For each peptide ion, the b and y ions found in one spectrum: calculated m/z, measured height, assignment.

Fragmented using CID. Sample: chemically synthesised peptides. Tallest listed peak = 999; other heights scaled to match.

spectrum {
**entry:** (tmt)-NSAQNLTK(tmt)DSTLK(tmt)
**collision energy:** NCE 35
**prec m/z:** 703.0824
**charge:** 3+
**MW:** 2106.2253
n;m/z (Th);I(rel);ion
1;344.213;130;b1
2;376.276;290;y1
3;431.245;120;b2
4;489.360;160;y2
5;502.282;120;b3
6;575.366;120;y6++
7;590.407;120;y3
8;625.890;180;y7++
9;630.341;150;b4
10;658.390;320;b8++
11;677.440;959;y4
12;682.432;160;y8++
13;715.904;999;b9++
14;739.453;110;y9++
15;744.384;200;b5
16;759.420;180;b10++
17;792.466;270;y5
18;803.482;90;y10++
19;809.944;150;b11++
20;839.001;140;y11++
21;857.468;230;b6
22;866.486;160;b12++
23;882.517;430;y12++
24;958.516;200;b7
25;1149.724;40;y6
26;1250.772;50;y7
27;1363.856;10;y8
28;1430.800;40;b9
}

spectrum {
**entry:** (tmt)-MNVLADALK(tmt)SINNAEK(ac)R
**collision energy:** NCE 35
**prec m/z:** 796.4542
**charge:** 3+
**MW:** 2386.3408
n;m/z (Th);I(rel);ion
1;345.224;130;y2
2;361.211;40;b1
3;474.267;20;y3
4;475.254;70;b2
5;545.304;30;y4
6;574.322;100;b3
7;659.347;40;y5
8;665.886;70;y9++
9;687.406;90;b4
10;707.928;220;b9++
11;722.428;50;y10++
12;751.444;80;b10++
13;758.443;999;b5
14;773.390;70;y6
15;807.986;20;b11++
16;815.460;60;y12++
17;850.978;90;y13++
18;865.008;90;b12++
19;873.470;430;b6
20;886.474;30;y7
21;907.520;110;y14++
22;922.029;100;b13++
23;944.507;60;b7
24;957.055;40;y15++
25;957.548;160;b14++
26;973.506;110;y8
27;1014.076;140;y16++
28;1022.069;340;b15++
29;1057.591;30;b8
30;1107.122;90;b16++
31;1330.764;20;y9
}

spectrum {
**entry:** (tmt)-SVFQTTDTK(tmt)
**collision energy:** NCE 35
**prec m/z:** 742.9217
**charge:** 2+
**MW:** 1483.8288
n;m/z (Th);I(rel);ion
1;317.202;140;b1
2;376.276;140;y1
3;397.727;40;y5++
4;416.271;170;b2
5;477.323;999;y2
6;535.290;50;y7++
7;563.339;150;b3
8;584.824;10;y8++
9;592.350;100;y3
10;691.398;210;b4
11;693.398;130;y4
12;792.445;100;b5
13;794.446;200;y5
14;893.493;60;b6
15;922.504;120;y6
16;1008.520;989;b7
17;1069.573;280;y7
18;1109.568;60;b8
19;1168.641;100;y8
}

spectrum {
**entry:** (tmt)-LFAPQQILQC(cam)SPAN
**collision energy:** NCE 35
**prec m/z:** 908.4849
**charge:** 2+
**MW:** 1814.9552
n;m/z (Th);I(rel);ion
1;301.151;350;y3
2;343.254;120;b1
3;388.183;310;y4
4;490.323;330;b2
5;548.213;350;y5
6;561.360;769;b3
7;658.413;130;b4
8;676.272;470;y6
9;786.471;150;b5
10;789.356;649;y7
11;914.530;80;b6
12;1027.614;939;b7
13;1030.499;100;y9
14;1140.698;999;b8
15;1255.610;549;y11
16;1268.756;789;b9
17;1326.647;180;y12
18;1428.787;559;b10
19;1473.715;60;y13
20;1515.819;819;b11
}

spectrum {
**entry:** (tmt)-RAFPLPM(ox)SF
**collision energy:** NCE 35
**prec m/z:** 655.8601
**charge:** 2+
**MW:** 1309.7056
n;m/z (Th);I(rel);ion
1;253.118;50;y2
2;351.218;10;b4++
3;386.271;40;b1
4;400.154;20;y3
5;407.760;100;b5++
6;456.287;160;b6++
7;457.308;80;b2
8;497.206;549;y4
9;529.805;360;b7++
10;573.321;360;b8++
11;604.377;280;b3
12;610.291;60;y5
13;701.430;30;b4
14;707.343;110;y6
15;814.514;999;b5
16;854.412;50;y7
17;925.449;10;y8
18;1058.602;50;b7
}

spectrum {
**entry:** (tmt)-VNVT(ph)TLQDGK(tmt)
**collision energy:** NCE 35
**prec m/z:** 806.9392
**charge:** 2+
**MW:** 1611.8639
n;m/z (Th);I(rel);ion
1;329.239;80;b1
2;376.276;120;y1
3;433.297;999;y2
4;443.282;80;b2
5;542.350;160;b3
6;548.324;110;y3
7;585.802;10;y8++
8;642.824;10;y9++
9;676.383;170;y4
10;723.364;30;b4
11;789.467;340;y5
12;824.412;20;b5
13;890.514;569;y6
14;937.496;50;b6
15;1065.554;90;b7
16;1071.528;40;y7
17;1170.597;20;y8
18;1180.581;470;b8
19;1237.603;50;b9
20;1284.640;60;y9
}

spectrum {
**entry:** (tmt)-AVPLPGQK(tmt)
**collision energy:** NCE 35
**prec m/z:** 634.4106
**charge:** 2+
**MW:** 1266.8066
n;m/z (Th);I(rel);ion
1;301.207;390;b1
2;329.708;30;y4++
3;376.276;60;y1
4;400.276;579;b2
5;434.776;10;y6++
6;484.311;30;y7++
7;497.328;20;b3
8;504.334;20;y2
9;561.356;30;y3
10;610.413;220;b4
11;658.409;519;y4
12;771.493;40;y5
13;868.545;999;y6
14;892.545;30;b7
15;967.614;90;y7
}

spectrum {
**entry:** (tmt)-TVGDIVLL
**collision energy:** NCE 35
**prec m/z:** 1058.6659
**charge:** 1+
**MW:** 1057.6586
n;m/z (Th);I(rel);ion
1;331.218;20;b1
2;430.286;60;b2
3;487.308;30;b3
4;602.335;769;b4
5;715.419;519;b5
6;814.487;999;b6
7;927.571;909;b7
}

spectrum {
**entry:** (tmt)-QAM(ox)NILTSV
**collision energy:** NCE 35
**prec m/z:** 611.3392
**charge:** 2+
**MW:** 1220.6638
n;m/z (Th);I(rel);ion
1;205.118;200;y2
2;306.166;400;y3
3;419.250;280;y4
4;532.334;80;y5
5;576.301;80;b3
6;690.344;80;b4
7;803.428;679;b5
8;916.512;999;b6
9;1017.560;480;b7
}

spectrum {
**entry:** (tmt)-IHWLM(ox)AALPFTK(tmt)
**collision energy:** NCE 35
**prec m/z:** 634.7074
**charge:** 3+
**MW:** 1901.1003
n;m/z (Th);I(rel);ion
1;361.226;150;y4++
2;376.276;40;y1
3;417.768;40;y5++
4;463.760;40;b5++
5;477.323;70;y2
6;499.278;70;b6++
7;534.797;460;b7++
8;591.339;999;b8++
9;624.392;30;y3
10;713.399;10;b10++
11;721.445;629;y4
12;763.923;40;b11++
13;779.477;10;b4
14;834.529;40;y5
15;905.566;10;y6
16;1068.586;20;b7
17;1181.670;70;b8
}

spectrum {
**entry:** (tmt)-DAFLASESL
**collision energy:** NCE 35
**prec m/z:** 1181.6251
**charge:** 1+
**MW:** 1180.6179
n;m/z (Th);I(rel);ion
1;345.197;90;b1
2;416.234;150;b2
3;563.303;380;b3
4;619.330;20;y6
5;676.387;629;b4
6;747.424;779;b5
7;766.398;20;y7
8;834.456;450;b6
9;837.435;30;y8
10;963.498;899;b7
11;1050.531;999;b8
}

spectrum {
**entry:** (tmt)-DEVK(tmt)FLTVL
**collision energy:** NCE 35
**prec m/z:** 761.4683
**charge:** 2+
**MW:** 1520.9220
n;m/z (Th);I(rel);ion
1;345.197;70;b1
2;465.787;110;b4++
3;474.240;100;b2
4;475.318;10;y6++
5;524.852;90;y7++
6;539.321;270;b5++
7;573.308;60;b3
8;595.863;579;b6++
9;646.387;999;b7++
10;695.921;759;b8++
11;930.566;30;b4
12;949.628;70;y6
13;1048.697;80;y7
14;1077.635;20;b5
15;1177.739;70;y8
16;1190.719;40;b6
17;1291.766;10;b7
}

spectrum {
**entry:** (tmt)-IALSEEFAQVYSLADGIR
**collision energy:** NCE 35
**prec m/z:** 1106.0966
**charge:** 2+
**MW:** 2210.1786
n;m/z (Th);I(rel);ion
1;343.254;290;b1
2;345.224;739;y3
3;414.291;500;b2
4;460.251;60;y4
5;497.272;20;y9++
6;527.375;639;b3
7;531.289;190;y5
8;596.820;70;y11++
9;614.407;290;b4
10;644.373;100;y6
11;670.354;20;y12++
12;731.405;410;y7
13;743.450;450;b5
14;799.396;20;y14++
15;842.912;100;y15++
16;872.493;999;b6
17;894.468;689;y8
18;934.973;30;y17++
19;993.536;509;y9
20;1019.561;699;b7
21;1090.598;480;b8
22;1121.595;320;y10
23;1192.632;669;y11
24;1218.657;809;b9
25;1317.725;829;b10
26;1339.700;569;y12
27;1468.743;500;y13
28;1480.788;430;b11
29;1567.821;120;b12
30;1597.786;260;y14
31;1680.905;20;b13
32;1684.818;679;y15
33;1751.942;110;b14
34;1797.902;280;y16
35;1866.969;839;b15
36;1868.939;669;y17
37;1923.990;30;b16
}

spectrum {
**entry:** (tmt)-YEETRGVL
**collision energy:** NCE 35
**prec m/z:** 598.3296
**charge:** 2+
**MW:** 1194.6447
n;m/z (Th);I(rel);ion
1;231.170;20;y2
2;393.234;110;b1
3;444.293;30;y4
4;454.737;480;b5++
5;483.248;200;b6++
6;522.276;290;b2
7;532.782;320;b7++
8;545.341;999;y5
9;651.319;939;b3
10;674.383;160;y6
11;752.366;130;b4
12;803.426;160;y7
}